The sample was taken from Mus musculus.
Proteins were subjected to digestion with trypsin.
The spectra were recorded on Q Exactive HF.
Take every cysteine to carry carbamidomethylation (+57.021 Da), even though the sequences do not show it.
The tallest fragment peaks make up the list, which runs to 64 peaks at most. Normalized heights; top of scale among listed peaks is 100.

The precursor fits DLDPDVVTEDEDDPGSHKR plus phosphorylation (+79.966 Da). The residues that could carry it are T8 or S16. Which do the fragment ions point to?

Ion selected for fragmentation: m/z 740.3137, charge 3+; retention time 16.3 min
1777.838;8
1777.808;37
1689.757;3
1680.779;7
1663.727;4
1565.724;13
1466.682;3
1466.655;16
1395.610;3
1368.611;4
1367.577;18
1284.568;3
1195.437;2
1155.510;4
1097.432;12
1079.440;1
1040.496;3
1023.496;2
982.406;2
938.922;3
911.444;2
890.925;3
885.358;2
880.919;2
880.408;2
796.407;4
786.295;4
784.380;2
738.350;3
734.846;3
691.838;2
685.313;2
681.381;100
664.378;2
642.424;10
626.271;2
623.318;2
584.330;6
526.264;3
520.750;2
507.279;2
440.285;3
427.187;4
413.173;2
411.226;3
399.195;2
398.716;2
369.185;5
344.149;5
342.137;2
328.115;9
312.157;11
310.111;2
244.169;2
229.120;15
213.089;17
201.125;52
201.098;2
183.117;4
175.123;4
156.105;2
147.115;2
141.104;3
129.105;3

Evidence: y5 at 584.330, y6 at 681.381 and y10 at 1155.510. Fits T8. Does not fit S16. The answer is T8, corresponding to DLDPDVVT[Phospho]EDEDDPGSHKR.

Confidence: 99%
Fragment annotation: y1 175.123, a2 201.125, internal-DP 213.089, b2 229.120, internal-PDV 312.157, internal-DPD 328.115, b3 344.149, y7^2 398.716, internal-PDVV 411.226, internal-DPDV 427.187, y3 440.285, y9^2 520.750, y5 584.330, y6 681.381, y7 796.407, y8 911.444, y9 1040.496, y10 1155.510, y11 1284.568, y12-H3PO4 1367.577, y13-H3PO4 1466.655, y14-H3PO4 1565.724, y14 1663.727, y15-H3PO4 1680.779, y16-H3PO4 1777.808